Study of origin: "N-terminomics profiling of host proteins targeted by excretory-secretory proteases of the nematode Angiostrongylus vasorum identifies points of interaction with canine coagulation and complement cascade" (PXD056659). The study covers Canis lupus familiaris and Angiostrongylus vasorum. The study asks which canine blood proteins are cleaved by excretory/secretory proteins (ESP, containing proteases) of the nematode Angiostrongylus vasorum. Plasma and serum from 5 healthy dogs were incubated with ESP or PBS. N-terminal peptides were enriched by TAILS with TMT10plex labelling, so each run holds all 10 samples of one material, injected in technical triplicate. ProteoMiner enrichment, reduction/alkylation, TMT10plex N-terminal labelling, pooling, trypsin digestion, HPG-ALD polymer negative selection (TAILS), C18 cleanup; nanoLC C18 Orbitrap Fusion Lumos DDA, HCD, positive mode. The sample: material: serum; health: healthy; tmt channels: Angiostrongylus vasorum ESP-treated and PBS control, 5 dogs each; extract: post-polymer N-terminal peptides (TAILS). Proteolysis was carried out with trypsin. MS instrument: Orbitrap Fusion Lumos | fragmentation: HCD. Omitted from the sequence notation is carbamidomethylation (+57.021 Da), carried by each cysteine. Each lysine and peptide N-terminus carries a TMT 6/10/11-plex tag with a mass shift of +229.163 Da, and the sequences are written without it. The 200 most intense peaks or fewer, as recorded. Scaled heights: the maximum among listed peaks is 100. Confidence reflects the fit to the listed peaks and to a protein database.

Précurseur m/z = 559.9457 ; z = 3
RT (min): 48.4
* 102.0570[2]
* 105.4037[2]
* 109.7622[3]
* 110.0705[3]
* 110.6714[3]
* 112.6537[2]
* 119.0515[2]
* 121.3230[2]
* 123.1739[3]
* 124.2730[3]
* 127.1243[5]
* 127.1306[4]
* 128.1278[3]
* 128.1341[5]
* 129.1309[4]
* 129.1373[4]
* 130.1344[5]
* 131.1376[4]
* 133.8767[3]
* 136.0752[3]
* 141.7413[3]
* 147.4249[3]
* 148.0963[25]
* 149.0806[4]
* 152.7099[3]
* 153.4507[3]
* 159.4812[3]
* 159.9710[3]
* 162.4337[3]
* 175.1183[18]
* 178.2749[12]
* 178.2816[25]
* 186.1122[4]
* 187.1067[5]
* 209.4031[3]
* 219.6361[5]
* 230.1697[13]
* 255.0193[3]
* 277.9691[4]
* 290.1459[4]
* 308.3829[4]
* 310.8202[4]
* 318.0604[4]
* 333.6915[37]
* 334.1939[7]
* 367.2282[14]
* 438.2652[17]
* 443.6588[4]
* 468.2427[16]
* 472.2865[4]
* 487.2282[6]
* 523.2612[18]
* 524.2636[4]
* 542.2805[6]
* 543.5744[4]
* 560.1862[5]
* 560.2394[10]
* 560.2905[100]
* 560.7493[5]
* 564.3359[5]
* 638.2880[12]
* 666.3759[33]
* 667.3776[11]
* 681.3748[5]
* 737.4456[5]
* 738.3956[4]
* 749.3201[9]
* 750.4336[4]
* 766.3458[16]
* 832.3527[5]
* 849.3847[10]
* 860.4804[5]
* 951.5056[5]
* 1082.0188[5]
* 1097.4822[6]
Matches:
1. HALDVM[Oxidation]QDSFNR - secure
Precursor mass error: +0.6 ppm; Explained intensity: 42%; Backbone bonds with an ion: 7 of 11; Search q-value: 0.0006; Source protein: Clusterin (CLU, P25473); Protein positions: 171-182; Specificity: one end was not made by the enzyme; Order not fixed by the main ion series: L3-D4, V5-M6, S9-N11
Peak identities: y1 = 175.1183, y4 = 523.2612, y5 = 638.2880, y6 = 766.3458, b1 = 367.2282, b2 = 438.2652, b2++ = 219.6361, b4 = 666.3759, b4++ = 333.6915, y6-NH3 = 749.3201, y7-CH4SO = 849.3847, immonium H = 110.0705, cleaved tag = 230.1697, tag reporter = 127.1243, tag reporter = 127.1306, tag reporter = 128.1278, tag reporter = 128.1341, tag reporter = 129.1309, tag reporter = 129.1373, tag reporter = 130.1344, tag reporter = 131.1376, b4++ isotope = 334.1939, y4 isotope = 524.2636, b4 isotope = 667.3776